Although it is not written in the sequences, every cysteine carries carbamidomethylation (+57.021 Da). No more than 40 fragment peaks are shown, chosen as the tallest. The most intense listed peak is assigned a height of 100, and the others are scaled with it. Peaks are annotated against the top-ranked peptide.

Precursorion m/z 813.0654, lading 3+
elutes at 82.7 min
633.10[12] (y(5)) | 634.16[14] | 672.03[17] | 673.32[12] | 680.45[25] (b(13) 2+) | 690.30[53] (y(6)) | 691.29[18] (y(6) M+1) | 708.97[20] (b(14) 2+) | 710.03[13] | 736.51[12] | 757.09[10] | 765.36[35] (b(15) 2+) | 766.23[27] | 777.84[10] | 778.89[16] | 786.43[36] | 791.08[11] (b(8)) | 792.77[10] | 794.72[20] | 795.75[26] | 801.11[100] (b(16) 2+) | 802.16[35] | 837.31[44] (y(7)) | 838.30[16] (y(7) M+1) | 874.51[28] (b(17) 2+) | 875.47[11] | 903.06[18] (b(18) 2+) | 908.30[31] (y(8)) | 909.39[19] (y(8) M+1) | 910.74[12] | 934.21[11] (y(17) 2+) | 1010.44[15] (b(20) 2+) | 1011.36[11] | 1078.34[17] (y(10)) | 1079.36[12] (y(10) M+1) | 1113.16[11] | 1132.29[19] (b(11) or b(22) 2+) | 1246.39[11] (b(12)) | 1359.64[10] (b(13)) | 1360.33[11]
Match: SVGNNVYGNINNIGIAFGNTNER
How sure: probable, 90%
Runners-up: none found
PTMs: none
Elemental formula: C103H161N33O36
Matched intensity: 62%
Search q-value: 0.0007
Precursor neutral mass: 2436.174 Da
Order not shown by the fragments: S1-V6, Y7-G8, N9-N12, N19-T20, N21-R23

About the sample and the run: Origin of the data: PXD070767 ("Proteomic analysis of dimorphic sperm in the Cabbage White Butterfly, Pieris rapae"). The sample comes from Pieris rapae rapae. Experimental condition: health: wild-caught adult male. Proteolysis was carried out with trypsin. Acquisition: CID on Orbitrap Fusion Lumos. Fragment tolerance: 0.5 m/z.